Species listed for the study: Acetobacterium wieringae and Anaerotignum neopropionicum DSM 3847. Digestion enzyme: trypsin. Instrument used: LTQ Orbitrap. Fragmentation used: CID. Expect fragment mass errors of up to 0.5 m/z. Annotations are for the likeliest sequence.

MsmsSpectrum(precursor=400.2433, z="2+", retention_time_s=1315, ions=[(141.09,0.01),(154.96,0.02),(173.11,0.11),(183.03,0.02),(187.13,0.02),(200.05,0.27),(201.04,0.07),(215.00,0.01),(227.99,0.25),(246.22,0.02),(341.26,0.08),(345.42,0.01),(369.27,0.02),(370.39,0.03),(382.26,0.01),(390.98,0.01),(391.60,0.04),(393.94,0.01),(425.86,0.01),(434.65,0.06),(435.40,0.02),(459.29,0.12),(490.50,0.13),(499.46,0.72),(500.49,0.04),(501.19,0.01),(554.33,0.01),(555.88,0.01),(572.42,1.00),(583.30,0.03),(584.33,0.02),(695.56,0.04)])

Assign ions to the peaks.
246.22 -> y2; 459.29 -> y4; 572.42 -> y5; 341.26 -> b3; 200.05 -> a2

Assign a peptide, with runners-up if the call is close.
NIINVAR - 0.95

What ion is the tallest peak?
m/z 572.42 represents y5, namely the last 5 residues (INVAR), charge 1+.

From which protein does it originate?
Small ribosomal subunit protein uS5 (rpsE, A0A136WDA7, Anaerotignum neopropionicum), residues 70 to 76.

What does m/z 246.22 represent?
At m/z 246.22 the ion is y2, which denotes the last 2 residues (AR), charge 1+.

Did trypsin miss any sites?
No missed sites.